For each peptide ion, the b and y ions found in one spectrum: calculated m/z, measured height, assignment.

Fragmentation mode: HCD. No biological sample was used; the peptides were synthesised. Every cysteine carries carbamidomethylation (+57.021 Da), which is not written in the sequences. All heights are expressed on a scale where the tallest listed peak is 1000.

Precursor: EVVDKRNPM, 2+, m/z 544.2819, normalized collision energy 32
(229.118,510) <b(2)>
(247.111,400) <y(2)>
(323.179,400) <y(5)(2+)>
(361.154,30) <y(3)>
(380.692,160) <y(6)(2+)>
(421.230,70) <b(7)(2+)>
(430.226,710) <y(7)(2+)>
(443.214,40) <b(4)>
(469.756,120) <b(8)(2+)>
(479.761,310) <y(8)(2+)>
(517.255,250) <y(4)>
(645.350,820) <y(5)>
(727.410,50) <b(6)>
(760.377,930) <y(6)>
(841.453,190) <b(7)>
(859.445,1000) <y(7)>

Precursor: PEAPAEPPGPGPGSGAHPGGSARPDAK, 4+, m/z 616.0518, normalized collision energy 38
(147.113,40) <y(1)>
(218.150,140) <y(2)>
(227.103,360) <b(2)>
(298.140,1000) <b(3)>
(395.193,160) <b(4)>
(430.230,90) <y(4)>
(466.230,210) <b(5)>
(478.251,380) <y(10)(2+)>
(487.911,70) <y(16)(3+)>
(539.269,70) <y(18)(3+)>
(546.781,40) <y(11)(2+)>
(582.299,10) <y(12)(2+)>
(586.331,10) <y(5)>
(590.627,30) <y(20)(3+)>
(595.272,640) <b(6)>
(610.810,20) <y(13)(2+)>
(622.978,170) <y(21)(3+)>
(654.326,50) <y(14)(2+)>
(657.368,30) <y(6)>
(682.837,100) <y(15)(2+)>
(692.325,60) <b(7)>
(731.363,280) <y(16)(2+)>
(759.874,220) <y(17)(2+)>
(801.421,70) <y(8)>
(808.400,230) <y(18)(2+)>
(836.911,170) <y(19)(2+)>
(846.399,90) <b(9)>
(858.443,230) <y(9)>
(885.438,170) <y(20)(2+)>
(933.964,30) <y(21)(2+)>
(955.496,860) <y(10)>
(1000.473,20) <b(11)>
(1092.554,70) <y(11)>
(1163.592,20) <y(12)>
(1220.613,30) <y(13)>
(1307.645,20) <y(14)>
(1364.667,20) <y(15)>
(1461.719,20) <y(16)>
(1518.741,20) <y(17)>

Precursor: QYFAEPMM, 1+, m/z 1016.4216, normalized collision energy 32
(281.099,489) <y(2)>
(292.129,795) <b(2)>
(378.152,1000) <y(3)>
(439.198,750) <b(3)>
(510.235,261) <b(4)>
(639.277,125) <b(5)>

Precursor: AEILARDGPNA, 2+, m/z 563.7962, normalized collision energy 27
(201.087,720) <b(2)>
(301.151,100) <y(3)>
(314.171,490) <b(3)>
(427.255,90) <b(4)>
(463.756,170) <y(9)(2+)>
(498.292,60) <b(5)>
(519.272,50) <b(10)(2+)>
(629.300,200) <y(6)>
(654.393,100) <b(6)>
(700.337,830) <y(7)>
(769.420,50) <b(7)>
(813.421,1000) <y(8)>
(826.442,240) <b(8)>
(926.505,570) <y(9)>

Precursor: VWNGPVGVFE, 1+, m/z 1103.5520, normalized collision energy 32
(286.155,970) <b(2)>
(295.129,850) <y(2)>
(400.198,330) <b(3)>
(451.219,140) <y(4)>
(457.219,770) <b(4)>
(554.272,280) <b(5)>
(647.340,1000) <y(6)>
(653.341,270) <b(6)>
(704.361,500) <y(7)>
(710.362,450) <b(7)>
(809.430,380) <b(8)>

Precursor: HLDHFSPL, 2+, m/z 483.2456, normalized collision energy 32
(132.102,60) <y(1)>
(229.155,1000) <y(2)>
(251.150,80) <b(2)>
(252.122,50) <b(4)(2+)>
(316.187,80) <y(3)>
(325.656,40) <b(5)(2+)>
(366.177,100) <b(3)>
(369.172,150) <b(6)(2+)>
(417.698,50) <b(7)(2+)>
(503.236,220) <b(4)>
(650.305,80) <b(5)>
(737.337,170) <b(6)>

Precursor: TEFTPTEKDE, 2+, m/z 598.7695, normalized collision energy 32
(148.060,110) <y(1)>
(231.098,970) <b(2)>
(263.087,30) <y(2)>
(359.666,210) <y(6)(2+)>
(378.166,210) <b(3)>
(391.182,210) <y(3)>
(410.190,30) <y(7)(2+)>
(479.214,110) <b(4)>
(520.225,120) <y(4)>
(576.266,30) <b(5)>
(621.273,80) <y(5)>
(718.325,1000) <y(6)>
(819.373,280) <y(7)>
(966.441,270) <y(8)>
(1049.479,20) <b(9)>
(1095.484,20) <y(9)>

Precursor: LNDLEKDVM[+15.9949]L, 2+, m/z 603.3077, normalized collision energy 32
(132.102,190) <y(1)>
(228.134,680) <b(2)>
(279.137,480) <y(2)>
(343.161,1000) <b(3)>
(378.206,70) <y(3)>
(414.709,50) <b(7)(2+)>
(456.245,60) <b(4)>
(464.243,30) <b(8)(2+)>
(493.233,40) <y(4)>
(537.760,40) <b(9)(2+)>
(621.328,370) <y(5)>
(713.383,30) <b(6)>
(750.370,610) <y(6)>
(828.410,370) <b(7)>
(863.454,390) <y(7)>
(927.478,440) <b(8)>
(978.481,770) <y(8)>
(1074.514,120) <b(9)>
(1092.524,370) <y(9)>

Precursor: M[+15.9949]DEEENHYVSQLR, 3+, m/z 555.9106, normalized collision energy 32
(175.119,200) <y(1)>
(252.150,10) <y(4)(2+)>
(263.070,210) <b(2)>
(288.203,70) <y(2)>
(392.112,80) <b(3)>
(416.262,90) <y(3)>
(451.153,50) <b(7)(2+)>
(451.746,240) <y(7)(2+)>
(503.294,790) <y(4)>
(508.767,210) <y(8)(2+)>
(521.155,30) <b(4)>
(573.289,150) <y(9)(2+)>
(602.362,1000) <y(5)>
(637.810,320) <y(10)(2+)>
(650.197,10) <b(5)>
(702.331,250) <y(11)(2+)>
(759.845,360) <y(12)(2+)>
(764.240,50) <b(6)>
(765.425,720) <y(6)>
(902.484,110) <y(7)>
(1145.570,20) <y(9)>
(1274.612,10) <y(10)>

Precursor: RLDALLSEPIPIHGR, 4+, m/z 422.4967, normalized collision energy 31
(175.119,20) <y(1)>
(185.103,20) <y(3)(2+)>
(232.140,50) <y(2)>
(263.829,40) <y(7)(3+)>
(290.172,340) <y(5)(2+)>
(346.714,20) <y(6)(2+)>
(369.199,140) <y(3)>
(385.219,170) <b(3)>
(395.240,100) <y(7)(2+)>
(456.257,430) <b(4)>
(482.283,50) <y(4)>
(503.277,20) <y(9)(2+)>
(569.341,700) <b(5)>
(579.336,1000) <y(5)>
(682.425,110) <b(6)>
(692.420,40) <y(6)>
(769.457,30) <b(7)>
(789.473,190) <y(7)>

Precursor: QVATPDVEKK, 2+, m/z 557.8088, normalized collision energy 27
(147.113,100) <y(1)>
(228.134,270) <b(2)>
(275.208,190) <y(2)>
(299.171,80) <b(3)>
(358.203,160) <y(6)(2+)>
(400.219,60) <b(4)>
(404.250,50) <y(3)>
(408.727,100) <y(7)(2+)>
(444.245,60) <y(8)(2+)>
(484.756,40) <b(9)(2+)>
(493.779,30) <y(9)(2+)>
(503.319,120) <y(4)>
(612.299,10) <b(6)>
(618.346,30) <y(5)>
(715.398,1000) <y(6)>
(816.446,230) <y(7)>
(840.410,20) <b(8)>
(887.483,850) <y(8)>
(968.505,10) <b(9)>
(986.552,40) <y(9)>

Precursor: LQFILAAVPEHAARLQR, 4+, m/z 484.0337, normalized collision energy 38
(175.119,170) <y(1)>
(242.150,270) <b(2)>
(284.503,20) <y(7)(3+)>
(357.722,50) <y(6)(2+)>
(359.869,50) <y(9)(3+)>
(389.218,130) <b(3)>
(416.262,30) <y(3)>
(426.252,340) <y(7)(2+)>
(490.773,120) <y(8)(2+)>
(502.302,40) <b(4)>
(539.299,1000) <y(9)(2+)>
(588.833,90) <y(10)(2+)>
(615.386,10) <b(5)>
(624.352,190) <y(11)(2+)>
(659.871,260) <y(12)(2+)>
(686.424,30) <b(6)>
(714.437,30) <y(6)>
(716.413,190) <y(13)(2+)>
(757.461,60) <b(7)>
(772.955,30) <y(14)(2+)>
(1077.591,50) <y(9)>